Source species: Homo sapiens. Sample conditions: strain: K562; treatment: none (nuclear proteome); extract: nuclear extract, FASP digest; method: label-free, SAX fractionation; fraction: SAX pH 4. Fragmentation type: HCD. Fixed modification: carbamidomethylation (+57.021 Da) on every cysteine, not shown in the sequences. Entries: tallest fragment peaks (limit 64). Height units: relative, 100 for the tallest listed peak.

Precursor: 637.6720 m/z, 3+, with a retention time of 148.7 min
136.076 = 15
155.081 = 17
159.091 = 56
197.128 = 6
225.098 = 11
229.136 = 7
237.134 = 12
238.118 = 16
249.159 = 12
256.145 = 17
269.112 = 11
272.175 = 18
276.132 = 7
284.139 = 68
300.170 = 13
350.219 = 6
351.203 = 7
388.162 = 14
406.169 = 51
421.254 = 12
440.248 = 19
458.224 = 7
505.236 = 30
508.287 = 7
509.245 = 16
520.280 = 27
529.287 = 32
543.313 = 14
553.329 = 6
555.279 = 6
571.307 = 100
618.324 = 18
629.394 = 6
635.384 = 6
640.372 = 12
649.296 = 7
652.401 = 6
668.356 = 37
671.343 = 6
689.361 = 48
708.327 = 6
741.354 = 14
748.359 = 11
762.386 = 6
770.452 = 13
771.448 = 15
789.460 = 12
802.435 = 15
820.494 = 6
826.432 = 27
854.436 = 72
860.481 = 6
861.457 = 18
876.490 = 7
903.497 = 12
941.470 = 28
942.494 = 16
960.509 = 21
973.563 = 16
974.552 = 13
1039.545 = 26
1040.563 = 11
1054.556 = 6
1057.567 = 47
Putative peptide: KEEAIPWPGTLAIVHSY 99%
Calculated monoisotopic mass: 1909.9938 Da
Matched intensity: 70%
Backbone bonds with an ion: 12 of 16
Fragment matches: 136.076 [Imm-Y]; 155.081 [int PG]; 159.091 [Imm-W]; 225.098 [int HS]; 237.134 [int VH]; 256.145 [int PW-CO]; 269.112 [y2]; 284.139 [int PW]; 350.219 [int IVH]; 388.162 [y3-H2O]; 406.169 [y3]; 421.254 [int AIVH]; 440.248 [int PGTLA]; 458.224 [b4]; 505.236 [y4]; 520.280 [y10-H2O(2+)]; 529.287 [y10(2+)]; 543.313 [a5]; 553.329 [int PGTLAI]; 555.279 [b10(2+)]; 571.307 [b5]; 618.324 [y5]; 668.356 [b6]; 671.343 [y6-H2O]; 689.361 [y6]; 802.435 [y7]; 854.436 [b7]; 903.497 [y8]; 942.494 [y9-H2O]; 960.509 [y9]; 1039.545 [y10-H2O]; 1057.567 [y10]